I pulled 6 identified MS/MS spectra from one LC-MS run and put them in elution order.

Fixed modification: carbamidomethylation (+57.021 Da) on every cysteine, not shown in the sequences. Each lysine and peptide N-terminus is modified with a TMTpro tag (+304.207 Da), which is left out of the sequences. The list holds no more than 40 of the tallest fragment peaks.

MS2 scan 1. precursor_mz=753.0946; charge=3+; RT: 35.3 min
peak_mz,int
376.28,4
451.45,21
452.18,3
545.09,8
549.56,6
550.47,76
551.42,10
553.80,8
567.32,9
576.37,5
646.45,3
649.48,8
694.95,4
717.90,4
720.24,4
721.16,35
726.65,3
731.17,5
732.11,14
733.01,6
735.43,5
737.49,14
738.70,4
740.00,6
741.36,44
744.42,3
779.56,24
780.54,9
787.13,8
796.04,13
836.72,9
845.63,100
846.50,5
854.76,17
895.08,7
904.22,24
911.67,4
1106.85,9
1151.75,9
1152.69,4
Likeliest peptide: ASSASAPSSTPTGTTVVK
Match probability: 0.90
Also possible: none found
Peak annotations: b1 (376.28), y1 (451.45), y2 or b3 (550.47), b10-H2O++ (567.32), b10++ (576.37), y3 (649.48), b13-H2O++ (694.95), y12-H2O++ (731.17), y12++ (740.00), b6 (779.56), b6 iso1 (780.54), b15-H2O++ (796.04), b16-H2O++ or y15-H2O++ (845.63), y15++ or b16++ (854.76), b17-H2O++ (895.08), b17++ (904.22), y8 (1106.85), b10 (1151.75), b10 iso1 (1152.69)

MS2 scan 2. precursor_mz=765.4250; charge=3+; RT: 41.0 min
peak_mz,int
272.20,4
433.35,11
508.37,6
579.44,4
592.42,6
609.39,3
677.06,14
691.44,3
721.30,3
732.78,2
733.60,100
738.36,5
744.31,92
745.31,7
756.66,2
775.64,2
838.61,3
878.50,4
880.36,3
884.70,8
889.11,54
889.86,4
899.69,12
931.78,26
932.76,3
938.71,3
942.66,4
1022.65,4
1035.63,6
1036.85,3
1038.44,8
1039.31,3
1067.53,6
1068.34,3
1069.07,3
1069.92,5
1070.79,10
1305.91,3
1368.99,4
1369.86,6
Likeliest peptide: QPPPRPFLDM(+15.99)GEGTK
Match probability: 0.90
Also possible: none found
Peak annotations: b1 (433.35), y3-NH3 (592.42), b9++ (677.06), y4 (738.36), y14++ (931.78), y6 (942.66)

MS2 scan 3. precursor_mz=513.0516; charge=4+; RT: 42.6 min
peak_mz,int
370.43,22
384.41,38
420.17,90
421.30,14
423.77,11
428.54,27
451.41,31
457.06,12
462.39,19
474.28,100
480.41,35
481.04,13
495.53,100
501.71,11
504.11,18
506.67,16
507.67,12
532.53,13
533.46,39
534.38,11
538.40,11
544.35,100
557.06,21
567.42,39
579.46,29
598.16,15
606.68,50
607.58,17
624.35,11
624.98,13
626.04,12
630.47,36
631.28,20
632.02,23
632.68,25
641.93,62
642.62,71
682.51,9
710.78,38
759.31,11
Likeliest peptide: DLPHAVQETFKR
Match probability: 0.99
Also possible: none found
Peak annotations: b4++ (384.41), b1 or b5++ (420.17), y4++ or y8+++ (428.54), y9+++ (474.28), b2 or b7++ (533.46), y11+++ (544.35), y6++ (557.06), y7++ (606.68), b3 (630.47), b3 iso1 (631.28), y8++ (641.93), y9++ (710.78), y10++ (759.31)

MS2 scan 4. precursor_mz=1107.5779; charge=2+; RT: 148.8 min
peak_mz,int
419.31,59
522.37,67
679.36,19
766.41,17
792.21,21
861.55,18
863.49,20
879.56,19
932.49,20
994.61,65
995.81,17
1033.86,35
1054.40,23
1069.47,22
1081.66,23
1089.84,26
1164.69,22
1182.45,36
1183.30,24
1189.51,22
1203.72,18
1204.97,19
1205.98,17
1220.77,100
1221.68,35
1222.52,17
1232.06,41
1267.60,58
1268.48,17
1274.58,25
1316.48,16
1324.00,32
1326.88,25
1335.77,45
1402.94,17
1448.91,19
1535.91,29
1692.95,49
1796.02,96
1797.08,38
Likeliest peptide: NPYSIDNNELLDFLSR
Match probability: 0.99
Also possible: none found
Peak annotations: b1 (419.31), y4 (522.37), b3 (679.36), b4 (766.41), b5-H2O (861.55), y7 (863.49), b5 (879.56), b6 (994.61), b6 iso1 (995.81), y10-NH3 (1203.72), y10 (1220.77), y10 iso1 (1221.68), y11 (1335.77), y12 (1448.91), y13 (1535.91), b12 (1692.95), y15 (1796.02), y15 iso1 (1797.08)

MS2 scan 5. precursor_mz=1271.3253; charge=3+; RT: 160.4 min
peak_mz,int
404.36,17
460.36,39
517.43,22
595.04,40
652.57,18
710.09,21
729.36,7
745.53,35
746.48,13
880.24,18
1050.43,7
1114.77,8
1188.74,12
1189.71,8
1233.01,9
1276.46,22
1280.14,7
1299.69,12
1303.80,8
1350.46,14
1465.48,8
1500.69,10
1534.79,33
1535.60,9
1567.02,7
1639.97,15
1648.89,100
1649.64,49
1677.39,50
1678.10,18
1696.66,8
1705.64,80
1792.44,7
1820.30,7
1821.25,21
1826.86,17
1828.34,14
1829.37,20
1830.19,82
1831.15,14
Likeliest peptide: VLPAQATEYAFAFIQVPQDDDARTDAVDSVVR
Match probability: 0.90
Also possible: none found
Peak annotations: b1 (404.36), y4 (460.36), b2 (517.43), y11++ (595.04), y12++ (652.57), y13++ (710.09), y7 (745.53), y7 iso1 (746.48), y16++ (880.24), y19++ (1050.43), b8 or y20-H2O++ (1114.77), y11 (1188.74), y11 iso1 (1189.71), y22++ (1233.01), y12 (1303.80), y27++ (1500.69), b12 (1567.02)

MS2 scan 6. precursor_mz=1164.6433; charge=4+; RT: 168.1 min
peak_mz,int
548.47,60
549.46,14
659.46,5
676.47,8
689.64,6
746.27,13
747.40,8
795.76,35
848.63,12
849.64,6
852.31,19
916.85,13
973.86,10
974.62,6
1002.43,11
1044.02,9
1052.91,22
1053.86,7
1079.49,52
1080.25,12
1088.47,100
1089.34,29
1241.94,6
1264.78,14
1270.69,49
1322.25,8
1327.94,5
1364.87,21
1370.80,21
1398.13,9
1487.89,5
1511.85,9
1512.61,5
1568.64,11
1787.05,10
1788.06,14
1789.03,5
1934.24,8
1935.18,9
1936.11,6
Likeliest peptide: VKPDSEILVIENGTAFPFQVEVLDESDNITAQPK
Match probability: 0.90
Also possible: none found
Peak annotations: y2 (548.47), y2 iso1 (549.46), y3-NH3 (659.46), y3 (676.47), b7++ (689.64), b8++ (746.27), b9++ (795.76), y5 (848.63), y5 iso1 (849.64), b10++ (852.31), b11++ (916.85), b12++ (973.86), b13++ (1002.43), b14++ (1052.91), b15-H2O++ (1079.49), b15++ (1088.47), b6 (1264.78)

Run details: Species: Homo sapiens. The study maps protein targets of stereochemically defined, alkyne-tagged tryptoline acrylamide electrophiles (stereoprobes) in human cancer cells. It combines protein-directed and cysteine-directed activity-based protein profiling of compound-treated cells. Each run appears to combine several compound treatments in one multiplexed sample. Sample details: strain: Ramos; material: cells. Protein cleavage by trypsin. Method used for fragmentation: CID. Expect fragment mass errors of up to 0.5 m/z.